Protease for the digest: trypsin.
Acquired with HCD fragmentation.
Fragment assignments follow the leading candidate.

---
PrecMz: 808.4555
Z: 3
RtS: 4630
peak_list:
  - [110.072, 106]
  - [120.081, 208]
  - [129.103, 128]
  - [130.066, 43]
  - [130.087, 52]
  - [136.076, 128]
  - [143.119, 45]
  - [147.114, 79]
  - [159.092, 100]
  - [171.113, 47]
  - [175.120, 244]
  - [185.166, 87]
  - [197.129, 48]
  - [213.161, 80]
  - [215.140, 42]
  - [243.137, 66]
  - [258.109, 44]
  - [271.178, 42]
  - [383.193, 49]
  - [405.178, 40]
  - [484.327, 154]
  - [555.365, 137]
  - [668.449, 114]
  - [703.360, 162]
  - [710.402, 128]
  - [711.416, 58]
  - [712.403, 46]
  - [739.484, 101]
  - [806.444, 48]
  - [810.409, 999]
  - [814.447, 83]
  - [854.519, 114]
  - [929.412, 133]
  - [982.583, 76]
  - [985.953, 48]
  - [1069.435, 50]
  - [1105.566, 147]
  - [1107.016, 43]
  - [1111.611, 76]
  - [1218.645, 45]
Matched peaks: y1 +R (175.12); y4 +PVI (484.33); y5 +A (555.37); y6 +L (668.45); y7 +A (739.48); y8 +D (854.52); y9 +Q (982.58); y10 +E (1111.61); y2-NH3 (271.18); b6-H2O (712.40); internal AEG (258.11); imm. Y (136.08)
First choice: EKYPVLIVAEGIEQDALAPVIR
P(correct): 90%
Modifications: none | Formula: C111H183N27O33 | Theoretical neutral mass: 2422.3472 Da | Matched intensity: 29% | Backbone bonds with an ion: 8 of 21 | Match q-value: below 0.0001 | Observed mass: 2422.345 Da | Order taken from the database: E1-I12, P19-I21